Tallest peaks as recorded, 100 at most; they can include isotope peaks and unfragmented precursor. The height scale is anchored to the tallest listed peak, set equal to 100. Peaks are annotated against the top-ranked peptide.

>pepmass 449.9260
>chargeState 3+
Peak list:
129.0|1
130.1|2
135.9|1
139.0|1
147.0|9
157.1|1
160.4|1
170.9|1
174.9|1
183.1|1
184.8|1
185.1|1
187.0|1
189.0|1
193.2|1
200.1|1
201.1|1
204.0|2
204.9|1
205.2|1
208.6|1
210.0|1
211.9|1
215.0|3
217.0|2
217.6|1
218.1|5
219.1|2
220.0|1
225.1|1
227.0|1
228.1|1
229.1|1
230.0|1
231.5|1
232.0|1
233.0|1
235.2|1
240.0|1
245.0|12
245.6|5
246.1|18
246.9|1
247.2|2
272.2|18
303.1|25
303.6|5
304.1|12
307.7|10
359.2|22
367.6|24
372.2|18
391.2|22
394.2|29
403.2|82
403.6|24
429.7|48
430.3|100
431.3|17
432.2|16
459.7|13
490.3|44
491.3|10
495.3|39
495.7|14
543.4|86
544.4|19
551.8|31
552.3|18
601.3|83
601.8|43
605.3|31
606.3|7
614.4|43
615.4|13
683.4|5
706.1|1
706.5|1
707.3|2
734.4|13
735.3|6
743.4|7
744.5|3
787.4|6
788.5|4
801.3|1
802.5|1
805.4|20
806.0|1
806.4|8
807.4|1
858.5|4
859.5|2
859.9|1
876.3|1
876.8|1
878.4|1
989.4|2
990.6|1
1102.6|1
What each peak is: {"147.0": "y1+ +K", "246.1": "y2+ +V", "359.2": "y3+ +L", "430.3": "y4+ +A", "543.4": "y5+ +L", "272.2": "y5++", "614.4": "y6+ +A", "307.7": "y6++", "743.4": "y7+ +E", "372.2": "y7++", "858.5": "y8+ +D", "429.7": "y8++", "391.2": "b3+ +RYA", "490.3": "b4+ +V", "245.6": "b4++", "605.3": "b5+ +D", "303.6": "b5++", "734.4": "b6+ +E", "367.6": "b6++", "805.4": "b7+ +A", "403.2": "b7++", "459.7": "b8++ +L", "495.3": "b9++ +A", "551.8": "b10++ +L", "601.3": "b11++ +V", "787.4": "b7-H2O+", "394.2": "b7-H2O++", "431.3": "y4+ M+1", "491.3": "b4+ M+1", "544.4": "y5+ M+1", "606.3": "b5+ M+1", "615.4": "y6+ M+1", "735.3": "b6+ M+1", "744.5": "y7+ M+1", "788.5": "b7-H2O+ M+1", "859.5": "y8+ M+1"}
Candidate sequences:
1. RYAVDEALALVK: 0.99
PTMs: none
Elemental formula: C61H102N16O18
Error: +0.3 ppm
Share of listed intensity explained: 80%
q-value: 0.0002
Protein: Large ribosomal subunit protein uL1 (rplA, A0A1E7YQK7)
Species: Acidithiobacillus caldus

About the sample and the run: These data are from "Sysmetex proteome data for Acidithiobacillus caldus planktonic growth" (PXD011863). The sample was obtained from Acidithiobacillus caldus. Conditions of this sample: material: planktonic cells. The proteins were cleaved with trypsin. Acquisition instrument: LTQ Orbitrap Elite. Fragment tolerance: 0.5 m/z.